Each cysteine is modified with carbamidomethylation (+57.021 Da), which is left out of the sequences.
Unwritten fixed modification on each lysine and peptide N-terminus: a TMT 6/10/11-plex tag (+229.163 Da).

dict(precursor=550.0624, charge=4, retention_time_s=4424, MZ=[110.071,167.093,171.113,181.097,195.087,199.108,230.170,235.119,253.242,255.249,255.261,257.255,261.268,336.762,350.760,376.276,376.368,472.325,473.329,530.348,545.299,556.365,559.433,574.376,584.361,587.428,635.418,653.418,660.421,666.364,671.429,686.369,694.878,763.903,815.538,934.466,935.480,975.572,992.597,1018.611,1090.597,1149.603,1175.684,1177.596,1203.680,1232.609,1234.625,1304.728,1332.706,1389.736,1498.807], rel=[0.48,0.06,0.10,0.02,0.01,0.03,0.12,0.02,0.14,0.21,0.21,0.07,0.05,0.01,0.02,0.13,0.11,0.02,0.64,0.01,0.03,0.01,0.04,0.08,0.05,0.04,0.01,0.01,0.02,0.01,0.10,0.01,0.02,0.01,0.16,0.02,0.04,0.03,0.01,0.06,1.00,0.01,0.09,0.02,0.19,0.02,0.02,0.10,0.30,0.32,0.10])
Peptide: KIDCDLEGHPTPK - confident, 99%
Formula: C88[13C]12H164N21[15N]3O28S
Calculated mass: 2196.2181 Da
Precursor mass error: +1.1 ppm
Matched intensity: 69%
Bonds covered: 11 of 12
Protein match: Transketolase (A0A3Q2CQS2)
Protein positions: 102-114
Measured neutral mass: 2196.220 Da
Order taken from the database: E7-G8
Explained peaks: 110.071 -> H immonium, 167.093 -> int GH-CO, 171.113 -> int PT-CO, 181.097 -> int PT-H2O, 195.087 -> int GH, 199.108 -> int PT, 230.170 -> cleaved tag, 235.119 -> int HP, 350.760 -> b2++, 376.276 -> y1, 473.329 -> y2, 556.365 -> y3-H2O, 559.433 -> a1, 574.376 -> y3, 587.428 -> b1, 653.418 -> y4-H2O, 671.429 -> y4, 686.369 -> b8-H2O++, 763.903 -> b9++, 815.538 -> b3, 975.572 -> b4, 1090.597 -> b5, 1175.684 -> a6, 1203.680 -> b6, 1389.736 -> b8

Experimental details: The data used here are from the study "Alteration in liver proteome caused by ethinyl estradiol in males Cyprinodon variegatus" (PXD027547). Organism of origin: Cyprinodon variegatus. The proteins had been digested by trypsin. Instrument of acquisition: LTQ Orbitrap Elite.